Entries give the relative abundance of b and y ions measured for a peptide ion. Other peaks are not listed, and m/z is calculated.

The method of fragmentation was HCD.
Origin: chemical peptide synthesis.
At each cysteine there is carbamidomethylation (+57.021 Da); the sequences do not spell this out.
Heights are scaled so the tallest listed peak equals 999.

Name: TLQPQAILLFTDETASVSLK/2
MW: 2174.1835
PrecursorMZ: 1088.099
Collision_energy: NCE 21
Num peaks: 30
147.113 10 y1
215.139 60 b2
260.197 20 y2
343.198 140 b3
347.229 160 y3
446.297 30 y4
533.329 60 y5
568.309 20 b5
604.366 30 y6
639.346 90 b6
705.414 30 y7
752.430 170 b7
834.457 30 y8
865.514 100 b8
917.004 999 y17^2
949.484 80 y9
978.598 120 b9
981.033 190 y18^2
1050.531 180 y10
1125.667 40 b10
1197.600 340 y11
1226.714 10 b11
1310.684 220 y12
1423.768 280 y13
1536.852 100 y14
1607.889 60 y15
1642.869 10 b15
1735.948 10 y16
1828.969 10 b17
1833.000 230 y17

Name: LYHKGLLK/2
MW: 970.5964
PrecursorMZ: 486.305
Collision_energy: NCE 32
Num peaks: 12
147.113 529 y1
260.197 140 y2
348.232 959 y6^2
414.214 330 b3
429.763 599 y7^2
430.302 310 y4
558.397 420 y5
599.330 170 b5
695.456 999 y6
712.414 380 b6
825.498 110 b7
858.520 340 y7

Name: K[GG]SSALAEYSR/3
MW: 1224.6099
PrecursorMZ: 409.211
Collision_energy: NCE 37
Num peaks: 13
175.119 480 y1
213.111 20 y3^2
262.151 420 y2
330.177 70 b2
401.209 30 b7^2
417.209 100 b3
425.214 999 y3
488.246 390 b4
554.257 749 y4
601.330 170 b5
625.294 859 y5
672.367 30 b6
738.378 120 y6

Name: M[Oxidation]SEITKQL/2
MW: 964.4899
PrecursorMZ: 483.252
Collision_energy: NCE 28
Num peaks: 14
132.102 480 y1
235.075 999 b2
260.160 370 y2
364.117 719 b3
388.255 360 y3
417.705 240 b7^2
477.201 300 b4
489.303 829 y4
578.249 170 b5
602.387 599 y5
706.344 240 b6
731.430 579 y6
818.462 440 y7
834.403 280 b7

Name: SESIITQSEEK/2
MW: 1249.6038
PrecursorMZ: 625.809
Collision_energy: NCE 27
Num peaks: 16
147.113 40 y1
217.082 509 b2
276.155 40 y2
304.114 340 b3
405.198 30 y3
417.198 140 b4
417.714 40 y7^2
492.230 130 y4
517.772 20 y9^2
530.282 60 b5
620.289 140 y5
631.330 20 b6
721.336 769 y6
834.420 999 y7
947.504 190 y8
1034.536 629 y9

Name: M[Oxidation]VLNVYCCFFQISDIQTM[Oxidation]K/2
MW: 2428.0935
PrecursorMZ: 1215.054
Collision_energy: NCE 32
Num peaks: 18
247.111 949 b2
294.148 180 y2
360.195 949 b3
395.196 460 y3
474.238 679 b4
523.254 360 y4
573.307 939 b5
636.339 410 y5
736.370 110 b6
751.365 170 y6
838.398 999 y7
951.482 559 y8
1079.540 300 y9
1226.609 170 y10
1373.677 120 y11
1533.708 160 y12
1693.738 150 y13
1856.802 430 y14